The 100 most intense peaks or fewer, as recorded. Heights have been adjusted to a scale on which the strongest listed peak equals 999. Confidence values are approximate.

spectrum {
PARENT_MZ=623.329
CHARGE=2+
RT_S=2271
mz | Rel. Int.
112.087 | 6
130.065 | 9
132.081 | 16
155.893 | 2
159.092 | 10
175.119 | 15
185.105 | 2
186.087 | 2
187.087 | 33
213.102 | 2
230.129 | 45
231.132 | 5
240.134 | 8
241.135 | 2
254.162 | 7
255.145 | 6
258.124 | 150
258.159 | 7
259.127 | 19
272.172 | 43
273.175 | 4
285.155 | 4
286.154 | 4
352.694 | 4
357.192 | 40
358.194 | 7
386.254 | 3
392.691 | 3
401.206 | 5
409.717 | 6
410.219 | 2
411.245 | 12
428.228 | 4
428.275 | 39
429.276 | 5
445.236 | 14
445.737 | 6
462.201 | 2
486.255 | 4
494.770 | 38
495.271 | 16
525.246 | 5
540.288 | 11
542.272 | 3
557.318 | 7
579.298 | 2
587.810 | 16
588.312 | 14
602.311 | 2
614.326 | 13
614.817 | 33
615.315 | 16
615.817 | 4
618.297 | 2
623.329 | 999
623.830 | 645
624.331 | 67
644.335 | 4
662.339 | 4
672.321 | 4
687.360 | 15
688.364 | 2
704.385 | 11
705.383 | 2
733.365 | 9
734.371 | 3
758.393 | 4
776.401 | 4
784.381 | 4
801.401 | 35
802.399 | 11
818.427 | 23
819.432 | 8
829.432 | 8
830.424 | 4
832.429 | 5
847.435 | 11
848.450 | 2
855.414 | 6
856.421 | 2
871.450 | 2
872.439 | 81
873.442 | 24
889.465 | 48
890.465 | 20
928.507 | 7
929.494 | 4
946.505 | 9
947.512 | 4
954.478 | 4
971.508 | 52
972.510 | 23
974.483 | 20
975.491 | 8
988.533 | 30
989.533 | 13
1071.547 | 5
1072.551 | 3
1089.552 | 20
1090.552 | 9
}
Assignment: AWVANFERPR
How sure: secure, 99%
Not ruled out: nothing close
Modifications: none; Monoisotopic mass: 1244.6414 Da; Matched intensity: 93%; Backbone bonds with an ion: 9 of 9; Precursor neutral mass: 1244.643 Da
Annotation:
y1	175.119
y2	272.172
y3	428.275
y4	557.318
y5	704.385
y5^2	352.694
y6	818.427
y6^2	409.717
y7	889.465
y7^2	445.236
y8	988.533
y8^2	494.770
y9^2	587.810
b2	258.124
b3	357.192
b4	428.228
b5	542.272
b8	974.483
b9	1071.547
y2-H2O	254.162
y2-NH3	255.145
y3-NH3	411.245
y4-NH3	540.288
y5-NH3	687.360
y6-NH3	801.401
y6-NH3^2	401.206
y7-H2O	871.450
y7-NH3	872.439
y8-NH3	971.508
y8-NH3^2	486.255
y9-NH3^2	579.298
b5-NH3	525.246
b6-NH3	672.321
a2	230.129
precursor-H2O^2	614.326
precursor-NH3^2	614.817
precursor^2	623.329
internal-AN	186.087
internal-WV-CO	258.159
internal-VAN	285.155
internal-WV	286.154
internal-ANFE	462.201
imm R-NH3	112.087
imm W	159.092
a2+i	231.132
b2+i	259.127
y2+i	273.175
b3+i	358.194
y6^2+i	410.219
y3+i	429.276
y7^2+i	445.737
y8^2+i	495.271
y9^2+i	588.312
precursor-NH3^2+i	615.315
precursor-NH3^2+2i	615.817
precursor^2+i	623.830
precursor^2+2i	624.331
y5-NH3+i	688.364
y5+i	705.383
y6-NH3+i	802.399
y6+i	819.432
y7-NH3+i	873.442
y7+i	890.465
y8-NH3+i	972.510
b8+i	975.491
y8+i	989.533
b9+i	1072.551

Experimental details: In terms of species, the sample is from Homo sapiens. The protease here was trypsin. The peptide ions were fragmented by HCD.